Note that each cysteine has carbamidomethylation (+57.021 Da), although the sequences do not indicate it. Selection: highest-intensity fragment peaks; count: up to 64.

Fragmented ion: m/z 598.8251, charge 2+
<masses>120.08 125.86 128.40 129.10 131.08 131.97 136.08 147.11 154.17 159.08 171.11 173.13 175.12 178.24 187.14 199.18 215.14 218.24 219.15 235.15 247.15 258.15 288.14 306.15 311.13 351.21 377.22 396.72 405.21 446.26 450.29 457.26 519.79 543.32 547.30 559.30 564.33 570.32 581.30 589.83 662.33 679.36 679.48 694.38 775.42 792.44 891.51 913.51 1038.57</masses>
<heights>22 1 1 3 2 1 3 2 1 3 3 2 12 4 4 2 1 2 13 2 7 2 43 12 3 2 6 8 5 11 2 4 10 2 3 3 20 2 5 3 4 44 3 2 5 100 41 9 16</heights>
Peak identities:
y1 +R	175.12
y3 +FK	450.29
y4 +N	564.33
y5 +D	679.36
y6 +L	792.44
y6^2	396.72
y7 +V	891.51
y7^2	446.26
y8 +F	1038.57
y8^2	519.79
y9^2 +T	570.32
b2 +GT	159.08
b3 +F	306.15
b4 +V	405.21
y4-NH3	547.30
y5-NH3	662.33
y6-NH3	775.42
b3-H2O	288.14
a2	131.08
a4	377.22
precursor-H2O^2	589.83
int. FV-CO	219.15
int. FV	247.15
Imm-F	120.08
Possible peptides:
1. GTFVLDNFKR	secure
Modifications: none
Calculated mass: 1195.6350 Da
Bond coverage: 8 of 9
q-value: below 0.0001
Source protein: Probable elongation factor 1-gamma (eef-1G, P54412)
Residues: 249-258
Observed mass: 1195.636 Da
Residues whose order the peaks leave open: F8-K9

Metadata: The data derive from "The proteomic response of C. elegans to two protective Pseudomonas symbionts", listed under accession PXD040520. Source organism: Caenorhabditis elegans. Digested with trypsin. The instrument was Orbitrap Fusion Lumos, and the fragmentation method was HCD.